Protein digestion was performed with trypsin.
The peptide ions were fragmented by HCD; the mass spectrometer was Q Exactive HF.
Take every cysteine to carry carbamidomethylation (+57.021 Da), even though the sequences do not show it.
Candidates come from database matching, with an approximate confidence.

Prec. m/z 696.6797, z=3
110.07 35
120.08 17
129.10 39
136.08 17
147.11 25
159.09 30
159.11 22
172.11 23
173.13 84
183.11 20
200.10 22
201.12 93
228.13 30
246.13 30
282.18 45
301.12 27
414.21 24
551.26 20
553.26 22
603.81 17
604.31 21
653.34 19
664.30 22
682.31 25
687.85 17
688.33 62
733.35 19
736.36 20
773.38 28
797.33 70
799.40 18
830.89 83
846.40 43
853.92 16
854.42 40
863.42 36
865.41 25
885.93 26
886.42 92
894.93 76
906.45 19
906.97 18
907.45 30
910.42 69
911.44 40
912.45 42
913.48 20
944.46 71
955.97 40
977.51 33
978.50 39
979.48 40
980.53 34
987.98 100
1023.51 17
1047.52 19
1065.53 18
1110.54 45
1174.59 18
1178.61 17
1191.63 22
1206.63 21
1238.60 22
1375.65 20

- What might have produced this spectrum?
  - LSVQDAVHQSIIDESM(+15.99)ATK (near certain, 99%)

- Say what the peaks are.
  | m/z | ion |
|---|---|
| 987.98 | y18++ |
| 201.12 | b2 |
| 886.42 | y16-NH3++ |
| 173.13 | a2 |
| 830.89 | y15++ |
| 894.93 | y16++ |
| 944.46 | y17++ |
| 797.33 | y7 |
| 910.42 | y8 |
| 688.33 | y12++ |
| 1110.54 | y10 |
| 282.18 | b3-H2O |
| 955.97 | y18-CH4SO++ |
| 978.50 | b9 |
| 129.10 | y1-H2O |
| 110.07 | imm. H |
| 228.13 | int VQ |
| 773.38 | y14++ |
| 885.93 | y16-H2O++ |
| 147.11 | y1 |
| 682.31 | y6 |
| 664.30 | y6-H2O |
| 1238.60 | y11 |
| 553.26 | y5 |
| 1375.65 | y12 |
| 183.11 | b2-H2O |
| 1047.52 | b10-H2O |
| 1065.53 | b10 |
| 1174.59 | y11-CH4SO |
| 1023.51 | y9 |
| 1178.61 | b11 |

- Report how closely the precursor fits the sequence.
  With a calculated m/z of 696.6808, the error comes to -1.5 ppm.

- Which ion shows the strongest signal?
  The peak at m/z 987.98 comes from y18++, that is, the last 18 residues (SVQDAVHQSIIDESMATK), charge 2+.